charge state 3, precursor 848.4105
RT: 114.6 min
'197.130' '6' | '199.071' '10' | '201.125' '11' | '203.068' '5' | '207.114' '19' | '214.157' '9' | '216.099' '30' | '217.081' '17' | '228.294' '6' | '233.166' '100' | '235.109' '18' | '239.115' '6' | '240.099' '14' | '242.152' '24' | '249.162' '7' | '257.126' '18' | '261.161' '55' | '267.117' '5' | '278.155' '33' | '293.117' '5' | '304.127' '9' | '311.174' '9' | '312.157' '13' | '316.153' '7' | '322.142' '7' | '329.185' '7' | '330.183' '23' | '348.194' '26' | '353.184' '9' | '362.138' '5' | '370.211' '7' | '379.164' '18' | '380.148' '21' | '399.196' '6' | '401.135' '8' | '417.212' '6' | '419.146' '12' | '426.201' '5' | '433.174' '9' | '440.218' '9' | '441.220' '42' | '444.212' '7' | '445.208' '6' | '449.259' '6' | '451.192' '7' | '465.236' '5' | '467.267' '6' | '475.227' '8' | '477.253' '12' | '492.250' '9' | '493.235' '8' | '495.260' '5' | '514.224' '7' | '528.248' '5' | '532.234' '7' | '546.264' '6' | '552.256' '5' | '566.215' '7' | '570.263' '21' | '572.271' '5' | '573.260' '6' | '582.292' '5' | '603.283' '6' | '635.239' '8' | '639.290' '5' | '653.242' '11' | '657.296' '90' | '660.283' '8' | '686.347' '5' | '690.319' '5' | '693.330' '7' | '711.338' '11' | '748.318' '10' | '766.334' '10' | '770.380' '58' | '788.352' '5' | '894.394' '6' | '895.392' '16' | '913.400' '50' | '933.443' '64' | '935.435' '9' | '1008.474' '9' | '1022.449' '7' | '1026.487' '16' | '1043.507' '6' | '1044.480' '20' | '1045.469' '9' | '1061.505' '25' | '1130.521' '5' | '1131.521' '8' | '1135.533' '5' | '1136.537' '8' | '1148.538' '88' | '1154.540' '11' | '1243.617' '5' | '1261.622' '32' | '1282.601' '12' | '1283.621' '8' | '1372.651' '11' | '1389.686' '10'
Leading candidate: LFSFSESDLQQLSQYISEYMK (near certain, 99%)
Modifications: none; Formula: C115H171N25O38S; Bond coverage: 17 of 20; Order taken from the database: L1-F2, S7-D8, M20-K21
Fragment annotation: 278.155 is y2 | 441.220 is y3 | 570.263 is y4 | 657.296 is y5 | 770.380 is y6 | 933.443 is y7 | 1061.505 is y8 | 1148.538 is y9 | 1261.622 is y10 | 1389.686 is y11 | 261.161 is b2 | 348.194 is b3 | 495.260 is b4 | 582.292 is b5 | 711.338 is b6 | 913.400 is b8 | 1026.487 is b9 | 1154.540 is b10 | 1282.601 is b11 | 552.256 is y4-H2O | 639.290 is y5-H2O | 1044.480 is y8-NH3 | 1130.521 is y9-H2O | 1243.617 is y10-H2O | 1372.651 is y11-NH3 | 330.183 is b3-H2O | 477.253 is b4-H2O | 693.330 is b6-H2O | 895.392 is b8-H2O | 1008.474 is b9-H2O | 1136.537 is b10-H2O | 233.166 is a2 | 467.267 is a4 | 199.071 is internal-SE-H2O | 201.125 is internal-LS | 203.068 is internal-SD | 207.114 is internal-FS-CO | 214.157 is internal-LQ-CO | 216.099 is internal-SQ | 217.081 is internal-SE | 235.109 is internal-FS | 242.152 is internal-LQ | 257.126 is internal-QQ | 293.117 is internal-EY | 311.174 is internal-QLS-H2O | 316.153 is internal-SDL | 322.142 is internal-SFS | 329.185 is internal-QLS | 362.138 is internal-SEY-H2O | 370.211 is internal-LQQ | 379.164 is internal-SQY | 380.148 is internal-SEY | 419.146 is internal-SESD | 444.212 is internal-SDLQ | 492.250 is internal-LSQY | 493.235 is internal-YISE

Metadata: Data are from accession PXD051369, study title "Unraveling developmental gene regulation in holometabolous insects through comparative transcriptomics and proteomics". The specimen is from Bombyx mori. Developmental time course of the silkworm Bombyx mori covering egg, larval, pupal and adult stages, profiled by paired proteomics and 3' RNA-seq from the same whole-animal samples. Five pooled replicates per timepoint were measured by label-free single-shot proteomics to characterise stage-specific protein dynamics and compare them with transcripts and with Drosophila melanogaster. Proteolysis was carried out with trypsin. Acquisition details: instrument Orbitrap Exploris 480, fragmentation HCD.